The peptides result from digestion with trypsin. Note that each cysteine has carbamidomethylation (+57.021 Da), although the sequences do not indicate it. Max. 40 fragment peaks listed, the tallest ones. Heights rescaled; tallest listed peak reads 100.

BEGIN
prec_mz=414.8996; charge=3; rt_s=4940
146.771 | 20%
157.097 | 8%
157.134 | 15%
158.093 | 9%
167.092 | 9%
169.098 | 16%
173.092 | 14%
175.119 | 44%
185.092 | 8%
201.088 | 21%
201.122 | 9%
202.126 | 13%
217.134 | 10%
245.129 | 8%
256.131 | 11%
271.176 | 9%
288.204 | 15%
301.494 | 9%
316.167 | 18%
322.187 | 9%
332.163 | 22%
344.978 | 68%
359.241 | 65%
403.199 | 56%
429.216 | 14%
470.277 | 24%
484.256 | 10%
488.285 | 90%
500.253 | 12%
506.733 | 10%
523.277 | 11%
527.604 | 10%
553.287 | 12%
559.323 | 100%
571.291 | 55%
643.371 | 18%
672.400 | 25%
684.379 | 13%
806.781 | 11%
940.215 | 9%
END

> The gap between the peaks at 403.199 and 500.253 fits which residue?
Taking the difference yields 97.054, in agreement with proline (P), residue mass 97.053.

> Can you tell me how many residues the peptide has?
Its length is 12 residues.

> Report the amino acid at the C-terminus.
R = arginine.

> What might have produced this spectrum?
SPFAPALAEALR, 0.99

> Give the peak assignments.
- y1, 175.119
- y2, 288.204
- y3, 359.241
- y4, 488.285
- y5, 559.323
- y6, 672.400
- b2, 185.092
- b3, 332.163
- b4, 403.199
- b5, 500.253
- b6, 571.291
- b7, 684.379
- y1-17, 158.093
- y2-17, 271.176
- y4-18, 470.277
- a2, 157.097
- internal-AP, 169.098
- internal-AE-28, 173.092
- internal-AE, 201.088
- internal-PF-28, 217.134
- internal-PF, 245.129
- internal-PFA, 316.167
- internal-PFAPA, 484.256